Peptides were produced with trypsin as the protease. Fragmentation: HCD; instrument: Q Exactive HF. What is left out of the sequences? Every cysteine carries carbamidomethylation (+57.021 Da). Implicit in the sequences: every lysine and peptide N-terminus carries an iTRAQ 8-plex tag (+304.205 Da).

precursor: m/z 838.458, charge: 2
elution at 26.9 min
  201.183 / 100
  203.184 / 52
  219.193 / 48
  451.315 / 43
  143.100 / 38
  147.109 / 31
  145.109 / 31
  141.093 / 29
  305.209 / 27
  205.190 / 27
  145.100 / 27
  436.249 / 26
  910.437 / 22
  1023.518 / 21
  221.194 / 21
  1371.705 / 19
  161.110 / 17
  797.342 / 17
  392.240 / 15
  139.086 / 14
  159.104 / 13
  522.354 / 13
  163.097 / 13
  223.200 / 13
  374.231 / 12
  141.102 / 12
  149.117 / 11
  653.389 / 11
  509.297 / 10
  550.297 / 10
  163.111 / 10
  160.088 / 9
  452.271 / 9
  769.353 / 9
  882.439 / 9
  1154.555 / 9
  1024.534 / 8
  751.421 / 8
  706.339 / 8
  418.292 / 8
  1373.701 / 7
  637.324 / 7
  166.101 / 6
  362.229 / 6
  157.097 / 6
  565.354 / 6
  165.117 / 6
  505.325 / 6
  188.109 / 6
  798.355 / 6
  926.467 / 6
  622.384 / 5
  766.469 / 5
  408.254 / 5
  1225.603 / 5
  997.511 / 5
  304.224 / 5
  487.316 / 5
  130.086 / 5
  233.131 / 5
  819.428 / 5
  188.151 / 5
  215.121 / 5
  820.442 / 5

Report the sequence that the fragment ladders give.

The neutral mass is 1674.901 Da for the 2+ precursor at m/z 838.458.

For the y series, read from the C-terminus and start from water plus a proton (19.018):
y1 451.315: +432.297 = K(+304.21)
y2 522.354: +71.039 = A
y3 653.389: +131.035 = M
y4 766.469: +113.080 = L/I
Spacing between the final y ion and MH+: 909.44 = unidentified residues

b ions, from the N-terminus, starting at a proton (1.007):
b1 436.249: +435.242 = M with the terminal +304.21
b2 550.297: +114.048 = N
b3 637.324: +87.027 = S
b4 797.342: +160.018 = C(+57.02)
b5 910.437: +113.095 = L/I
b6 1023.518: +113.081 = L/I
b7 1154.555: +131.037 = M
b8 1225.603: +71.048 = A
Last b -> MH+ - H2O (whole peptide): 432.30 = K(+304.21)

It matches MNSCILMAK, which is 1674.908 Da by calculation. These steps cannot tell L from I.

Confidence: confident, 99%
Explained peaks: 305.209 tag ion, 408.254 a_1, 436.249 b_1, 451.315 y_1, 505.325 y_2-NH3, 522.354 y_2, 550.297 b_2, 637.324 b_3, 653.389 y_3, 766.469 y_4, 769.353 a_4, 797.342 b_4, 882.439 a_5, 910.437 b_5, 1023.518 b_6, 1154.555 b_7, 1225.603 b_8